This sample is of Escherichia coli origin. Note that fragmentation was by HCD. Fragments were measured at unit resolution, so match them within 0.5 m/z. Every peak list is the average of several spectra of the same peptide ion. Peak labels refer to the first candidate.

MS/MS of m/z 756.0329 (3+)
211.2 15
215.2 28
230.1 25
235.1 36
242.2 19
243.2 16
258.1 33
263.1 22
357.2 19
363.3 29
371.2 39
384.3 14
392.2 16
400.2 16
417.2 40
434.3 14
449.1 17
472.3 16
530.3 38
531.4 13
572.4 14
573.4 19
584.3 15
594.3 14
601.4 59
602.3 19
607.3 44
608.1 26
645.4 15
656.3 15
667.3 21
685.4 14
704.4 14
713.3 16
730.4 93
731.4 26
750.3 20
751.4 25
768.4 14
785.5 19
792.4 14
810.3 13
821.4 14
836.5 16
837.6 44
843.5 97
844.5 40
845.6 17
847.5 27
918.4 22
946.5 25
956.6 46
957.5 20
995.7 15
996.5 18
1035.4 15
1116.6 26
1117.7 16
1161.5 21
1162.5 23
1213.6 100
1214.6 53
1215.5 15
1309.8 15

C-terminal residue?
Arginine, i.e. R.

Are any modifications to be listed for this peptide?
Yes. What should be reported: carbamidomethylation on C12.

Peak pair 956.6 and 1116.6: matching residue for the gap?
The gap comes to 160.0. The residue that fits is cysteine (C) with carbamidomethylation, residue mass 160.0.

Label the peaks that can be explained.
y4: 530.3
y5 +A: 601.4
y6 +E: 730.4
y7 +I: 843.5
y8 +I: 956.6
y9 +C(+57.02): 1116.6
y10 +P: 1213.6
y10++: 607.3
b2 +TI: 215.2
b7: 810.3
y5-NH3: 584.3
y6-NH3: 713.3
b6-H2O: 645.4
b7-H2O: 792.4
b10-H2O: 1035.4
y3-NH3 or b4-NH3: 400.2
y3 or b4: 417.2
precursor-H2O+++: 750.3
y4 isotope: 531.4
y5 isotope: 602.3
y6 isotope: 731.4
y7 isotope: 844.5
y8 isotope: 957.5
y9 isotope: 1117.7
y10 isotope: 1214.6

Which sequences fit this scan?
#1 TISDMDFATAPC(+57.02)IIEALNQR | 99%

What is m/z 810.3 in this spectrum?
m/z 810.3 is labelled b7, which refers to the first 7 residues (TISDMDF), charge 1+.

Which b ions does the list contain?
b2 and b7.